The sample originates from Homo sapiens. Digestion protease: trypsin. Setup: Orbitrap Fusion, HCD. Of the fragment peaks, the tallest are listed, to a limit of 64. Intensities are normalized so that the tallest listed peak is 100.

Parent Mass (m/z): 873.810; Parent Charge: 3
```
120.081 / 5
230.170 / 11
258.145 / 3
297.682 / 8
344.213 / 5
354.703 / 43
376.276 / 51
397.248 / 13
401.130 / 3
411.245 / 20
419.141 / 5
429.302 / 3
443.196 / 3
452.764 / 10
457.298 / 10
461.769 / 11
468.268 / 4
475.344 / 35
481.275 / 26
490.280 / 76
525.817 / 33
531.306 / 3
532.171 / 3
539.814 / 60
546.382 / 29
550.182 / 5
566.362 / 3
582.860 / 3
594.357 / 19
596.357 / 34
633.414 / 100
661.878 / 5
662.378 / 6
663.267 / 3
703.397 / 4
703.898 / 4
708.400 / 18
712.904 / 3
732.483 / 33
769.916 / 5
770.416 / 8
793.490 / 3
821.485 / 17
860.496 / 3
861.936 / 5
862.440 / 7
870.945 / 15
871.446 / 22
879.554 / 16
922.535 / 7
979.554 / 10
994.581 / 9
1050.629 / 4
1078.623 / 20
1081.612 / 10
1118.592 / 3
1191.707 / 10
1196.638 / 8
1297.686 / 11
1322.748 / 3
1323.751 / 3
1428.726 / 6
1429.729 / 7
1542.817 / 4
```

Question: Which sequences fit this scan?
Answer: (tmt)-NLHNITGVLMTDSDFVSAVK(tmt)
Probability correct: 0.99

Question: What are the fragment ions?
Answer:
  120.081 imm F
  230.170 intact tag
  258.145 int TGV
  297.682 b3^2
  344.213 b1
  354.703 b4^2
  376.276 y1
  411.245 b5^2
  419.141 int TDSD
  429.302 a2
  452.764 b6-H2O^2
  457.298 b2
  461.769 b6^2
  475.344 y2
  481.275 b7-H2O^2
  490.280 b7^2
  531.306 b8-NH3^2
  539.814 b8^2
  546.382 y3
  566.362 a3
  594.357 b3
  596.357 b9^2
  633.414 y4
  661.878 b10^2
  662.378 b10^2 isotope
  703.397 b11-H2O^2
  703.898 b11-H2O^2 isotope
  708.400 b4
  732.483 y5
  769.916 b12^2
  770.416 b12^2 isotope
  793.490 a5
  821.485 b5
  861.936 b14-H2O^2
  862.440 b14-H2O^2 isotope
  870.945 b14^2
  871.446 b14^2 isotope
  879.554 y6
  922.535 b6
  979.554 b7
  994.581 y7
  1050.629 a8
  1078.623 b8
  1081.612 y8
  1191.707 b9
  1196.638 y9
  1297.686 y10
  1322.748 b10
  1323.751 b10 isotope
  1428.726 y11
  1429.729 y11 isotope

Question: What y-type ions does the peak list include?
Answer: y1, y2, y3, y4, y5, y6, y7, y8, y9, y10 and y11.